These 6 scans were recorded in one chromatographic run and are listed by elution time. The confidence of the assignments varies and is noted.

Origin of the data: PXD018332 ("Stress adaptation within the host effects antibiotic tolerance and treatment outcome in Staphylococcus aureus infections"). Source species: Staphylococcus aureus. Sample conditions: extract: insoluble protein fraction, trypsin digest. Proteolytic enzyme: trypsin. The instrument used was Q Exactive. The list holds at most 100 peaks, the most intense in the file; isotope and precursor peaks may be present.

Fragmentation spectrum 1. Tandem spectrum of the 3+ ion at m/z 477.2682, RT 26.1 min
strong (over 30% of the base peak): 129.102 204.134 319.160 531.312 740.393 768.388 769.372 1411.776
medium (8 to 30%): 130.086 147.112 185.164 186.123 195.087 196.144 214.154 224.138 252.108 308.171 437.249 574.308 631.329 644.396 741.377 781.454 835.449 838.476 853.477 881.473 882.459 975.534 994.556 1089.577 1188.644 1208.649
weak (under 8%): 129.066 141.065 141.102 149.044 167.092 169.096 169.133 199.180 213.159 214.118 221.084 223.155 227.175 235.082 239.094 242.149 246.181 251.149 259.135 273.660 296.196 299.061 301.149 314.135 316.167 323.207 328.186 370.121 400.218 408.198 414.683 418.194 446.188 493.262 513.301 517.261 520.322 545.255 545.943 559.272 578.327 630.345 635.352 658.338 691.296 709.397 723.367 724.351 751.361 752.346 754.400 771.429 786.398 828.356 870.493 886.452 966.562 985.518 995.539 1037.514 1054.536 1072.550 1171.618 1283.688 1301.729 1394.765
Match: QLVNHGHILVDGK 0.99
Molecular formula: C63H104N20O18
Matched intensity: 67%
Source protein: Small ribosomal subunit protein uS4 (rpsD, P66562)
Observed mass: 1428.783 Da
Peaks accounted for:
y1-H2O: 129.102
y1-NH3: 130.086
y1: 147.112
internal-HG-CO: 167.092
internal-LV-CO: 185.164
y2-H2O: 186.123
internal-HG: 195.087
internal-IL-CO: 199.180
y2: 204.134
internal-LV: 213.159
internal-VN: 214.118
a2: 214.154
internal-HI-CO: 223.155
b2-H2O: 224.138
internal-IL: 227.175
b2: 242.149
internal-HI: 251.149
internal-NH: 252.108
y3-H2O: 301.149
internal-GHI: 308.171
b6-H2O++: 316.167
y3: 319.160
b3-H2O: 323.207
internal-LVD: 328.186
y4-H2O: 400.218
internal-VNHG: 408.198
b4-H2O: 437.249
internal-NHGH: 446.188
y5-H2O: 513.301
y5: 531.312
b5-H2O: 574.308
b6-H2O: 631.329
y6: 644.396
b7-H2O: 768.388
b7-NH3: 769.372
y7: 781.454
b7: 786.398
y8: 838.476
b8-H2O: 881.473
b8-NH3: 882.459
y9: 975.534
b9-H2O: 994.556
b9-NH3: 995.539
y10-NH3: 1072.550
y10: 1089.577
y11-NH3: 1171.618
y11: 1188.644
b11-H2O: 1208.649
b12: 1283.688
y12: 1301.729

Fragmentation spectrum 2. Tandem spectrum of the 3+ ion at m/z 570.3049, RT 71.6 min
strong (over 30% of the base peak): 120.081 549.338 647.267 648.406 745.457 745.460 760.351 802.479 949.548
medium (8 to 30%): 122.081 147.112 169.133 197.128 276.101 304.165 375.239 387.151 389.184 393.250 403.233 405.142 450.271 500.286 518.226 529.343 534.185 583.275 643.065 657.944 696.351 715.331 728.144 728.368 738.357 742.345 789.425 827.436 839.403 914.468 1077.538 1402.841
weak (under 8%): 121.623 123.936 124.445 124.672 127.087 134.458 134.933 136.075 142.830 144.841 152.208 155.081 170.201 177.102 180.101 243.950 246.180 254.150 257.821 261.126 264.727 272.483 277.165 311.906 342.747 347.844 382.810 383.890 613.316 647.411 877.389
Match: IM[Oxidation]QEEIFGPVVGFVK 0.99
Molecular formula: C80H125N17O22S
Matched intensity: 61%
Source protein: 1-pyrroline-5-carboxylate dehydrogenase (rocA, P63939)
Observed mass: 1707.893 Da
Peaks accounted for:
imm F: 120.081
internal-GP-CO: 127.087
y1: 147.112
internal-GP: 155.081
y3++: 197.128
y2: 246.180
internal-GPV: 254.150
b2: 261.126
internal-M[Oxidation]Q: 276.101
internal-VGF: 304.165
y3-H2O: 375.239
internal-QEE: 387.151
b3: 389.184
y3: 393.250
internal-VVGF: 403.233
internal-M[Oxidation]QE: 405.142
y4: 450.271
internal-PVVGF: 500.286
b4: 518.226
internal-M[Oxidation]QEE: 534.185
y5: 549.338
b5-CH4SO: 583.275
b5: 647.267
y6: 648.406
b6-CH4SO: 696.351
b6-H2O: 742.345
y7: 745.460
b6: 760.351
y8: 802.479
y9: 949.548

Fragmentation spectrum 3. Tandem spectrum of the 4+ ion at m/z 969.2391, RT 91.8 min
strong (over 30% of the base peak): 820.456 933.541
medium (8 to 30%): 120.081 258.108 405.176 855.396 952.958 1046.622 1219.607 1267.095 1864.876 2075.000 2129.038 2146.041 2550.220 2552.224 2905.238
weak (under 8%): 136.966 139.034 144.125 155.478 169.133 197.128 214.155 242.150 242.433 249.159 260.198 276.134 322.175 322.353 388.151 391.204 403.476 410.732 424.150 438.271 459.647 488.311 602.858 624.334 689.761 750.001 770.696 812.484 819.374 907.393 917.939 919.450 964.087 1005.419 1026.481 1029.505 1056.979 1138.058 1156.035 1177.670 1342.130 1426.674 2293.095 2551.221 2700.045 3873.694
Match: QLPVPM[Oxidation]MNIVNGGSHSDAPIAFQEFMILPVGATTFK 0.45; QLPVPMM[Oxidation]NIVNGGSHSDAPIAFQEFMILPVGATTFK 0.45
These differ only in where the modification sits.
Observed mass: 3872.927 Da
Peaks accounted for (best match):
imm F: 120.081
internal-PV-CO: 169.133
internal-PV: 197.128
a2: 214.155
b2: 242.150
internal-QE: 258.108
internal-FQ: 276.134
b3-NH3: 322.175
internal-FQE: 405.176
y8++: 410.732
b4: 438.271
y6: 624.334
y8: 820.456
y9: 933.541
b20-NH3++: 1029.505
y10: 1046.622
b22-H2O++: 1138.058
y11: 1177.670
b24-NH3++: 1267.095
b18: 1864.876
b20: 2075.000
b21-NH3: 2129.038
b21: 2146.041
b22: 2293.095
b24: 2550.220
b24 isotope: 2551.221
b24 2nd isotope: 2552.224

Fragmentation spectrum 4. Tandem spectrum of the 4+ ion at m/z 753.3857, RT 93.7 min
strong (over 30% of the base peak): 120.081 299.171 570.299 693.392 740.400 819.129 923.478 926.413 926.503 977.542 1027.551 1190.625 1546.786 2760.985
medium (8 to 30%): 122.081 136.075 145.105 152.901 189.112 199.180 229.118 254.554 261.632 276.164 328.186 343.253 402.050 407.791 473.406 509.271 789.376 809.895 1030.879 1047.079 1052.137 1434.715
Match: LDVVSYNDFLGQIIDQYTSVAVTGAHGK 0.90
Molecular formula: C135H208N34O44
Matched intensity: 41%
Observed mass: 3009.514 Da
Peaks accounted for:
imm F: 120.081
imm Y: 136.075
b2: 229.118
internal-LGQ: 299.171
b3: 328.186
y6: 570.299
y8: 740.400
y10: 926.503
y11: 1027.551
y15: 1546.786

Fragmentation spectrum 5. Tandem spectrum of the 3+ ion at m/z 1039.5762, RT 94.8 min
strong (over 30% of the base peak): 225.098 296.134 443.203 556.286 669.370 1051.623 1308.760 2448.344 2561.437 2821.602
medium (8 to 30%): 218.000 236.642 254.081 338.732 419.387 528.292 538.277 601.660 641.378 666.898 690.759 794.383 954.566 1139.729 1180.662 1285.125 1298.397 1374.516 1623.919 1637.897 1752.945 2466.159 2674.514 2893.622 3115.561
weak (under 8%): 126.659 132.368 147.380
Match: SHAFLLPLMQLIDSEIKEPQAIVVAPTR 0.90
Molecular formula: C142H234N36O40S
Matched intensity: 70%
Observed mass: 3115.707 Da
Peaks accounted for:
b2: 225.098
b3: 296.134
b4: 443.203
a5: 528.292
b5-H2O: 538.277
b5: 556.286
a6: 641.378
b6: 669.370
y9: 954.566
y10: 1051.623
y11: 1180.662
y12: 1308.760
y16: 1752.945
y22: 2448.344
y23: 2561.437
y24: 2674.514
y25: 2821.602

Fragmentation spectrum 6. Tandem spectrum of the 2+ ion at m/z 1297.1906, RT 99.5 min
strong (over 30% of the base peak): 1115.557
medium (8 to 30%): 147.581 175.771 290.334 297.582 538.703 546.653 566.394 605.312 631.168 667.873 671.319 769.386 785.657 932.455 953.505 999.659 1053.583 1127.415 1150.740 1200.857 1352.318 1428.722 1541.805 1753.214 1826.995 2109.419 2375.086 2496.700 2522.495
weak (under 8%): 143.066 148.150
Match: NVEQAGAVALVLEAIPNDLAEEISK 0.90
Molecular formula: C113H189N29O40
Matched intensity: 37%
Source protein: 3-methyl-2-oxobutanoate hydroxymethyltransferase (panB, Q931E6)
Observed mass: 2592.367 Da
Peaks accounted for:
y5: 605.312
b8: 769.386
b10: 953.505
y10: 1115.557
y13: 1428.722
y14: 1541.805